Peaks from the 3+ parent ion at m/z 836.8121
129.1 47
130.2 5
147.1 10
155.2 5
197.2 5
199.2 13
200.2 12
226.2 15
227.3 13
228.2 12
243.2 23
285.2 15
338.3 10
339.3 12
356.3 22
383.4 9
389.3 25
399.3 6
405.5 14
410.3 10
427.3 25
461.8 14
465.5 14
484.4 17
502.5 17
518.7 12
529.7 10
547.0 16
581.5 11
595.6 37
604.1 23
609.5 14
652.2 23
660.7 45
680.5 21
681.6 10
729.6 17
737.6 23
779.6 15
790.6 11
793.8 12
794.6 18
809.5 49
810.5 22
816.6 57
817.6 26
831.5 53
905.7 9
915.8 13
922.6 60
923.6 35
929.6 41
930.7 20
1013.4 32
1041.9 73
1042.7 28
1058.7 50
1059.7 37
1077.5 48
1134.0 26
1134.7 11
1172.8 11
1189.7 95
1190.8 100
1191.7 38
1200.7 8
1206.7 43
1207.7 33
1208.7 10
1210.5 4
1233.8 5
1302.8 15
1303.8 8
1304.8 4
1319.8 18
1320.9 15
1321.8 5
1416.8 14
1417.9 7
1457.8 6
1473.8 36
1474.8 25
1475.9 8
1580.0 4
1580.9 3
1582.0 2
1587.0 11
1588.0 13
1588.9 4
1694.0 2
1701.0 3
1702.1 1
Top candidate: KNLAGPVEIIGNIMEISNLLNKK
Certainty: confident, 99%
Modified residues: none; Matched intensity: 81%; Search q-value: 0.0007; Protein: SH3 and PX domain-containing protein 2A (SH3PXD2A, Q5TCZ1); Protein positions: 332-354; Residues whose order the peaks leave open: N18-L19, N21-K22
Ion assignments:
y1-H2O: 129.1
y1: 147.1
b2-NH3: 226.2
b2: 243.2
b3-H2O: 338.3
b3-NH3: 339.3
b3: 356.3
y3: 389.3
a4: 399.3
b8 2+: 405.5
b4-NH3: 410.3
b4: 427.3
b9 2+: 461.8
y8 2+: 465.5
b5 or y4-H2O: 484.4
y4: 502.5
b10 2+: 518.7
y14 3+ or y9 2+: 529.7
b11 2+: 547.0
b6: 581.5
y10 2+ or b12-NH3 2+: 595.6
b12 2+: 604.1
y11 2+: 652.2
b13 2+: 660.7
b7: 680.5
b7 isotope: 681.6
y6: 729.6
y13 2+: 737.6
b15 2+: 790.6
b8: 809.5
b8 isotope: 810.5
y7: 816.6
y7 isotope: 817.6
b9: 922.6
b9 isotope: 923.6
y8: 929.6
y8 isotope: 930.7
y18 2+: 1013.4
y19 2+: 1041.9
y9: 1058.7
y9 isotope: 1059.7
y20 2+: 1077.5
y21 2+: 1134.0
y10: 1189.7
y22 2+: 1190.8
b12: 1206.7
b12 isotope: 1207.7
y11: 1302.8
y11 isotope: 1303.8
b13: 1319.8
b13 isotope: 1320.9
y12: 1416.8
y12 isotope: 1417.9
y13: 1473.8
y13 isotope: 1474.8
b15: 1580.0
b15 isotope: 1580.9
y14: 1587.0
y14 isotope: 1588.0

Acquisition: Source species: Homo sapiens. Protease: trypsin. MS instrument: Orbitrap Fusion | fragmentation: HCD. Fragment m/z values are accurate only to about 0.5.